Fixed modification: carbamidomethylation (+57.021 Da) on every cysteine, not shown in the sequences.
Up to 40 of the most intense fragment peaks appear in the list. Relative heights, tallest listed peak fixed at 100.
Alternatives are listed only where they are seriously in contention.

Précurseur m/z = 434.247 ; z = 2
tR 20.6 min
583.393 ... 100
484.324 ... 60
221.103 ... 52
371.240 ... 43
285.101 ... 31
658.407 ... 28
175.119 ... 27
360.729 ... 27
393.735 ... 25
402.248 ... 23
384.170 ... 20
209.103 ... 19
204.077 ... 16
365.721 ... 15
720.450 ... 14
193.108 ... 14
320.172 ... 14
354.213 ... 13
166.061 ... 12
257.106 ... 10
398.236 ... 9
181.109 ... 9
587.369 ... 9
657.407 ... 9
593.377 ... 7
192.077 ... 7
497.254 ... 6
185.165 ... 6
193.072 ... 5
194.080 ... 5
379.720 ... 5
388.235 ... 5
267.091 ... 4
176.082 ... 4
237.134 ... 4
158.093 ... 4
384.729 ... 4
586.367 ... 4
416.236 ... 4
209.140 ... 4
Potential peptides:
1. M[Oxidation]HVIPVR (99%)
Mods: oxidation on M1
Calculated monoisotopic mass: 866.4796 Da
Share of listed intensity explained: 67%
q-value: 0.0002
Neutral mass: 866.479 Da
Ions assigned: y1 (175.12), y3 (371.24), y4 (484.32), y5 (583.39), y6 (720.45), y6 2+ (360.73), b2 (285.10), b3 (384.17), b4 (497.25), y1-NH3 (158.09), y3-NH3 (354.21), b2-CH4SO (221.10), b2-H2O (267.09), b3-CH4SO (320.17), a2 (257.11), p-CH4SO 2+ (402.25), int HV-CO (209.14), int HV (237.13)

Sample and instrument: Protease: trypsin. For these measurements the instrument was Orbitrap Exploris 480 and fragmentation was done by HCD.